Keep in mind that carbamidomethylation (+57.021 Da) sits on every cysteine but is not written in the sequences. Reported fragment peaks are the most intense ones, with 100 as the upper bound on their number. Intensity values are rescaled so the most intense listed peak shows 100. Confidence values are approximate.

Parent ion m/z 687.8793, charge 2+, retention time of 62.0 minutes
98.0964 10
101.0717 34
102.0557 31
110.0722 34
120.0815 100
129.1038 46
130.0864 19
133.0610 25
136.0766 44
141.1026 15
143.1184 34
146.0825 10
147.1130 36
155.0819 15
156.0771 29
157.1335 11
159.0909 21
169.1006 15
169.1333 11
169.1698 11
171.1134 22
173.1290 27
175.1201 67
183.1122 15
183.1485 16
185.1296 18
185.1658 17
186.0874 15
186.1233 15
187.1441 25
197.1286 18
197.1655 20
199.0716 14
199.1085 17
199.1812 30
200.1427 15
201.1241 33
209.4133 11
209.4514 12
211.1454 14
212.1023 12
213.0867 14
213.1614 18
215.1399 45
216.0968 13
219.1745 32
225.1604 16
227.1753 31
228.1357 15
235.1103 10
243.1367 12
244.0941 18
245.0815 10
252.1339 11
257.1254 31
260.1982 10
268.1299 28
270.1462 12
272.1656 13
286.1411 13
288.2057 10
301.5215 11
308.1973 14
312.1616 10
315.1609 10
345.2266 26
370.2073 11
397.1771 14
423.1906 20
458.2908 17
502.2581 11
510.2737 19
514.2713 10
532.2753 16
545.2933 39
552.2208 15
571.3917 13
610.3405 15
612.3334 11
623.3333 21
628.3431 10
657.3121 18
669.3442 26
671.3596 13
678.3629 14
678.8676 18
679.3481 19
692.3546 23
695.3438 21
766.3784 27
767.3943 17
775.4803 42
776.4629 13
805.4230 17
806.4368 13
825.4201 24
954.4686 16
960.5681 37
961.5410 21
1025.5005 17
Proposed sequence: [Formyl]-IGSEGQGFLIAVR - high, 85%
Formula: C61H99N17O19
Calculated mass: 1373.7303 Da
Matched intensity: 23%
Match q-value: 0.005
Protein match: Isobutyryl-CoA dehydrogenase, mitochondrial (ACAD8, Q9UKU7)
Order not fixed by the main ion series: I1-G2, G5-Q6, G7-F8, A11-V12
Assignments: imm(Q) 101.0717, imm(E) 102.0557, imm(F) 120.0815, a2 171.1134, y1 175.1201, b2 199.1085, b3-H2O 268.1299, b3 286.1411, y3 345.2266, b4-H2O 397.1771, y5 571.3917, p-H2O++ 678.8676, y7 775.4803, y9 960.5681

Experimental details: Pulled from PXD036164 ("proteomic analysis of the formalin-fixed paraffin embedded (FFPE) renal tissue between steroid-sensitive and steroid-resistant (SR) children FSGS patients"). The sample was obtained from Homo sapiens. Sample conditions: material: kidney biopsy, formalin-fixed paraffin-embedded; clinical group: focal segmental glomerulosclerosis (children). Peptides were produced with trypsin as the protease. The measurements used Q Exactive HF as the mass spectrometer and HCD for fragmentation.